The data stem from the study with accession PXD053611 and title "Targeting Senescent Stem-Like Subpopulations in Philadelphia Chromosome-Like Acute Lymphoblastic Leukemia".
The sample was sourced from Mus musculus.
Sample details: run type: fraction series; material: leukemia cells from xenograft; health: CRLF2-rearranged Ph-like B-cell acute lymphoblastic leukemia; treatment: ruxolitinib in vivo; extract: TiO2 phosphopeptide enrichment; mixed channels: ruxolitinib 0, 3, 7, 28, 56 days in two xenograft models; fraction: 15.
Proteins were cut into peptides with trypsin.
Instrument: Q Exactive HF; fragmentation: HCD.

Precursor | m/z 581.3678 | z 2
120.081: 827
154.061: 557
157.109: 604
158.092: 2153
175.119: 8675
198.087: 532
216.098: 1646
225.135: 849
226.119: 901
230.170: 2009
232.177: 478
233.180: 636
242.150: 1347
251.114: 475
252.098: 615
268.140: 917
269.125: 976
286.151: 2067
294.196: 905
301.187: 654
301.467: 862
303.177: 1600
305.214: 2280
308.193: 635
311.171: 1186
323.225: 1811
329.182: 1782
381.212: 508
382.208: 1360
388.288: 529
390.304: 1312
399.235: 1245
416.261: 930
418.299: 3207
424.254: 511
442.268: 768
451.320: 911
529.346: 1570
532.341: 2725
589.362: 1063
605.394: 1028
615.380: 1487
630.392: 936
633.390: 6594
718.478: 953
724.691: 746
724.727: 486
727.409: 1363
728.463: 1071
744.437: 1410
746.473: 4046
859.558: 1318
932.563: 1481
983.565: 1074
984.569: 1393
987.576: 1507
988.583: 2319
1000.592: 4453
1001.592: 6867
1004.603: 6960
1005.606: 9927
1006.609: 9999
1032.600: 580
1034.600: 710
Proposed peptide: [+304.2071]-LNTLLQR
Conf.: secure
Mods: a TMTpro tag on the N-terminus | Monoisotopic mass: 1160.7202 Da | Precursor mass error: +0.7 ppm | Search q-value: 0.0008 | Source protein: Heterogeneous nuclear ribonucleoprotein U (Hnrnpu, Q8VEK3) | Location: 528-534 | Species: Mus musculus | Measured neutral mass: 1160.721 Da | Order not fixed by the main ion series: none
Peak assignments: 157.109 is y(1)-H2O, 158.092 is y(1)-NH3, 175.119 is y(1), 286.151 is y(2)-NH3, 303.177 is y(2), 305.214 is cleaved tag, 311.171 is int NTL-H2O, 329.182 is int NTL, 390.304 is a(1), 399.235 is y(3)-NH3, 416.261 is y(3), 418.299 is b(1), 442.268 is int NTLL, 529.346 is y(4), 532.341 is b(2), 605.394 is a(3), 615.380 is b(3)-H2O, 630.392 is y(5), 633.390 is b(3), 718.478 is a(4), 727.409 is y(6)-NH3, 728.463 is b(4)-H2O, 744.437 is y(6), 746.473 is b(4), 859.558 is b(5)